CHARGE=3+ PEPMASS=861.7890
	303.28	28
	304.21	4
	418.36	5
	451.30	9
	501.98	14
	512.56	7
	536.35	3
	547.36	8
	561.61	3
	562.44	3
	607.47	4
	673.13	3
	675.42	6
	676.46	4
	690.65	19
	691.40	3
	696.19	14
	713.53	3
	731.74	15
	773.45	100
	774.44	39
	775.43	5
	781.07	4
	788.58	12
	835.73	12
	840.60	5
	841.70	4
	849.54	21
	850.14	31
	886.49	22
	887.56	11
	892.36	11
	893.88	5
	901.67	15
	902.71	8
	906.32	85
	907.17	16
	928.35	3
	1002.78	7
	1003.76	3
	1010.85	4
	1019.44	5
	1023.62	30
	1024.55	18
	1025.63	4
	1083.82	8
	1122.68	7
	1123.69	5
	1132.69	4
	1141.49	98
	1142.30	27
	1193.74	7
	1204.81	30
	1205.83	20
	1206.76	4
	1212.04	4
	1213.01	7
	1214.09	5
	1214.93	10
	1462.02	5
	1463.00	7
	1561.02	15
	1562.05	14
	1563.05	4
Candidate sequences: {"[TMTpro]-IEQLLTSDWAVHIPEEDQR": "99%"}
Elemental formula: C108[13C]7H180N28[15N]2O37; Intensity explained: 76%; From protein: Uncharacterized protein CXorf38 (CXorf38, Q8TB03); Location: 205-223; Measured neutral mass: 2582.345 Da
Assigned peaks:
	303.28	28 (y2)
	304.21	4 (unknown)
	418.36	5 (unknown)
	451.30	9 (b5^2)
	501.98	14 (b6^2)
	512.56	7 (y8^2)
	536.35	3 (unknown)
	547.36	8 (unknown)
	561.61	3 (unknown)
	562.44	3 (unknown)
	607.47	4 (unknown)
	673.13	3 (unknown)
	675.42	6 (b3)
	676.46	4 (unknown)
	690.65	19 (y11^2)
	691.40	3 (unknown)
	696.19	14 (b9^2)
	713.53	3 (unknown)
	731.74	15 (b10^2)
	773.45	100 (y6)
	774.44	39 (y6 iso1)
	775.43	5 (unknown)
	781.07	4 (b11^2)
	788.58	12 (b4)
	835.73	12 (unknown)
	840.60	5 (b12-H2O^2)
	841.70	4 (unknown)
	849.54	21 (b12^2)
	850.14	31 (unknown)
	886.49	22 (y7)
	887.56	11 (y7 iso1)
	892.36	11 (unknown)
	893.88	5 (unknown)
	901.67	15 (b5)
	902.71	8 (b5 iso1)
	906.32	85 (b13^2)
	907.17	16 (unknown)
	928.35	3 (unknown)
	1002.78	7 (b6)
	1003.76	3 (b6 iso1)
	1010.85	4 (unknown)
	1019.44	5 (unknown)
	1023.62	30 (y8)
	1024.55	18 (y8 iso1)
	1025.63	4 (unknown)
	1083.82	8 (y18^2 or b16^2)
	1122.68	7 (y9)
	1123.69	5 (y9 iso1)
	1132.69	4 (unknown)
	1141.49	98 (b17^2)
	1142.30	27 (unknown)
	1193.74	7 (y10)
	1204.81	30 (b8)
	1205.83	20 (b8 iso1)
	1206.76	4 (unknown)
	1212.04	4 (unknown)
	1213.01	7 (unknown)
	1214.09	5 (unknown)
	1214.93	10 (unknown)
	1462.02	5 (b10)
	1463.00	7 (unknown)
	1561.02	15 (b11)
	1562.05	14 (b11 iso1)
	1563.05	4 (unknown)

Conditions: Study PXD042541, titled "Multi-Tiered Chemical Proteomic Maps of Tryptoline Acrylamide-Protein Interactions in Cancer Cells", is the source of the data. Organism(s): Homo sapiens. Experimental condition: strain: Ramos; material: cells. The proteins underwent trypsin digestion. Peptide fragmentation: CID. Expect fragment mass errors of up to 0.5 m/z.